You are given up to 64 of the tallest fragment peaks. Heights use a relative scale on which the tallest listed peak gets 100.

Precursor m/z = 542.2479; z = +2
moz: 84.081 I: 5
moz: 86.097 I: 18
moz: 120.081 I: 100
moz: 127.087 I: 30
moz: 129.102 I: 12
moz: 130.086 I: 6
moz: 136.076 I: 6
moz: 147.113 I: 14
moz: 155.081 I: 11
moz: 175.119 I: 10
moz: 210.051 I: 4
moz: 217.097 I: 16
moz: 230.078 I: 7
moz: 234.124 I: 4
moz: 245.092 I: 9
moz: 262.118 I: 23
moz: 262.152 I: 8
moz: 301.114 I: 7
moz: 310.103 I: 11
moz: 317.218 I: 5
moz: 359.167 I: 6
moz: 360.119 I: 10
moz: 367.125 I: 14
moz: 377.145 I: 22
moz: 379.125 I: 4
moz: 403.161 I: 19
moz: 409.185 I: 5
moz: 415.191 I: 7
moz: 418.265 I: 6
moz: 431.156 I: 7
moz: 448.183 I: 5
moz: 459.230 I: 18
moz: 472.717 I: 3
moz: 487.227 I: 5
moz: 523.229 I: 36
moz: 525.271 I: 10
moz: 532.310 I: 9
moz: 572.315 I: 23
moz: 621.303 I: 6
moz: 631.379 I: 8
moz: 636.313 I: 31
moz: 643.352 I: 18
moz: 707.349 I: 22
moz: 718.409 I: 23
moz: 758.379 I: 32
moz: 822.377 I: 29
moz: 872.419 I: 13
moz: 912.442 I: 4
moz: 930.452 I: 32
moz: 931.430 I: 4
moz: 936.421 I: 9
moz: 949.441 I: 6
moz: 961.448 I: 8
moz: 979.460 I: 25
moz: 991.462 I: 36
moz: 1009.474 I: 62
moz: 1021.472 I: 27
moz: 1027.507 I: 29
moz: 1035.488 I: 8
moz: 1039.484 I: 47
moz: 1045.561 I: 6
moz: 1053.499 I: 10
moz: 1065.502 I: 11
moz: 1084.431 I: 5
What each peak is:
| m/z | ion |
|---|---|
| 175.12 | y1 +R |
| 262.15 | y2 +S |
| 409.19 | y3 +M[Oxidation] |
| 523.23 | y4 +N |
| 636.31 | y5 +I |
| 707.35 | y6 +A |
| 822.38 | y7 +D |
| 936.42 | y8 +N |
| 262.12 | b2 +FN |
| 377.15 | b3 +D |
| 448.18 | b4 +A |
| 459.23 | y4-CH4SO |
| 572.32 | y5-CH4SO |
| 643.35 | y6-CH4SO |
| 758.38 | y7-CH4SO |
| 872.42 | y8-CH4SO |
| 245.09 | b2-NH3 |
| 360.12 | b3-NH3 |
| 431.16 | b4-NH3 |
| 234.12 | a2 |
| 301.11 | internal NDA |
| 86.10 | imm. L/I |
| 120.08 | imm. F |
Best candidate: FNDAINM[Oxidation]SR
P(correct): 0.99
Theoretical neutral mass: 1082.4815 Da | Explained intensity: 45% | Cleavages seen: 8 of 8 | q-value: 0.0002 | Species: Candidatus Nitrosocaldus | Residues whose order the peaks leave open: none

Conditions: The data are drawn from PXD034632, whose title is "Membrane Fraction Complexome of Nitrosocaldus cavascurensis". Organism(s): Candidatus Nitrosocaldus cavascurensis. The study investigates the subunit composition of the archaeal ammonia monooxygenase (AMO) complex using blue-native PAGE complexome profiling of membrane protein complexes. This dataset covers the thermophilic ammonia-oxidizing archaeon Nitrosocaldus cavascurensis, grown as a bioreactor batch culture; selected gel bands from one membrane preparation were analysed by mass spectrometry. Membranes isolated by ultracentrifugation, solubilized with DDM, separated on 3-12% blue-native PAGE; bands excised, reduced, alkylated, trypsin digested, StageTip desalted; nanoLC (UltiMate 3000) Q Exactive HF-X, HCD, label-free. Conditions of this sample: material: cell membrane fraction; medium: freshwater medium with 1 mM ammonium chloride and 1 mM pyruvate; setting: bioreactor batch culture at 68 °C, pH 7.0; extract: n-dodecyl-beta-D-maltoside solubilized membrane proteins, blue-native PAGE gel bands. enzyme=trypsin. The peak lists were processed by MaxQuant, which moves fragments of known charge to their 1+ m/z.